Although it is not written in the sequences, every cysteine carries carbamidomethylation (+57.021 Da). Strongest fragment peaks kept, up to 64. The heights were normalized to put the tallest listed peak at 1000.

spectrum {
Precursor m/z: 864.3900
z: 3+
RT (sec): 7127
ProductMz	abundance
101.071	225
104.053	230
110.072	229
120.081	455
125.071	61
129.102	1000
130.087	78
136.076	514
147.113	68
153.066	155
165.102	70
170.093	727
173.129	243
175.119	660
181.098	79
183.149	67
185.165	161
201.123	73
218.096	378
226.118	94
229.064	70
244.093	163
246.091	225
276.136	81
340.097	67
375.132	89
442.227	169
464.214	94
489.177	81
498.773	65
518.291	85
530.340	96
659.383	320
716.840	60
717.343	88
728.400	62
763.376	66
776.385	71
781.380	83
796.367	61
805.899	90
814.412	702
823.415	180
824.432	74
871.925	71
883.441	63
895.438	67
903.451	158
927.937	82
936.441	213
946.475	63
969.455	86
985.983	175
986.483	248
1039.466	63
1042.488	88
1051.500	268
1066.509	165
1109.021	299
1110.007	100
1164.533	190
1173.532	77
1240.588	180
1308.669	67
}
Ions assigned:
- y1, 175.119
- y4, 530.340
- y5, 659.383
- y7, 903.451
- y8, 1066.509
- y10, 1308.669
- y12++, 814.412
- y13++, 871.925
- y14++, 936.441
- y15++, 985.983
- y16++, 1051.500
- y17++, 1109.021
- y18++, 1173.532
- b2, 246.091
- b3, 375.132
- y12-NH3++, 805.899
- y14-NH3++, 927.937
- y16-H2O++, 1042.488
- y18-H2O++, 1164.533
- b2-NH3, 229.064
- a2, 218.096
- imm. M, 104.053
- imm. Y, 136.076
- y15++ isotope, 986.483
Best match: NMQ[Deamidated]DMVEDYRNKYEDEINKR
Match confidence: very likely
Lower-ranked matches: NMQDMVEDYRNKYEDEINKR as its M+1 isotope [long shot]
Mods: deamidation on Q3
Molecular formula: C107H167N31O40S2
Calculated monoisotopic mass: 2590.1428 Da
Backbone bonds with an ion: 13 of 19
Protein match: Keratin, type II cytoskeletal 1 (KRT1, P04264)
Location: 258-277
Species: Homo sapiens
Precursor neutral mass: 2590.148 Da
Residues whose order the peaks leave open: N1-M2, Y9-R10, N11-K12, E14-D15, I17-K19

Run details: In terms of species, the sample is from Homo sapiens. Experimental condition: material: fibroblast cells; treatment: interleukin 1-beta; extract: nuclear protein fraction; method: data-dependent LC-MS/MS, Q Exactive, label-free. Digestion of the proteins employed trypsin. The fragmentation method was HCD.